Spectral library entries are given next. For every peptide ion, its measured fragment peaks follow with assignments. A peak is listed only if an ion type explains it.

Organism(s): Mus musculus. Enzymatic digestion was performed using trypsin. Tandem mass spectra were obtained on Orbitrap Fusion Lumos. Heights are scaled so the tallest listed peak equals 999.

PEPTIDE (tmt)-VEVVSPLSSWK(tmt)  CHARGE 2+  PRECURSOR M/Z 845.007
159.092 57 imm. W
183.150 32 internal PL-CO
201.124 22 internal LS
211.145 36 internal PL
229.118 26 internal EV
230.171 999 whole tag
280.167 27 internal SPL-H2O
298.177 46 internal SPL
301.244 203 a1
329.240 214 b1
376.277 265 y1
385.209 45 internal SPLS
430.287 107 a2
458.282 614 b2
529.355 138 a3
557.351 369 b3
562.356 160 y2
628.424 46 a4
649.388 98 y3
656.419 245 b4
715.457 25 a5
725.442 52 b5-H2O
736.421 146 y4
743.451 198 b5
849.504 29 y5
946.557 213 y6
953.589 28 b7
1015.578 20 y7-H2O
1033.588 144 y7
1040.624 22 b8
1132.656 71 y8
1231.724 22 y9
1360.768 21 y10
ID confidence: 0.99

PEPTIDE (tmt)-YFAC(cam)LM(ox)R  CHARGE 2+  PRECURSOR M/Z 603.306
120.081 58 imm. F
133.043 95 imm. C(cam)
136.076 52 imm. Y
158.093 77 y1-NH3
175.119 253 y1
230.171 999 whole tag
258.157 33 y2-CH4SO
365.240 105 a1
379.145 44 internal FAC(cam)
393.235 124 b1
512.308 55 a2
540.303 142 b2
571.306 601 parent-CH4SO++
611.341 232 b3
743.377 95 a4
749.378 118 y6-CH4SO
771.372 245 b4
856.461 53 a5
884.455 72 b5
ID confidence: 0.98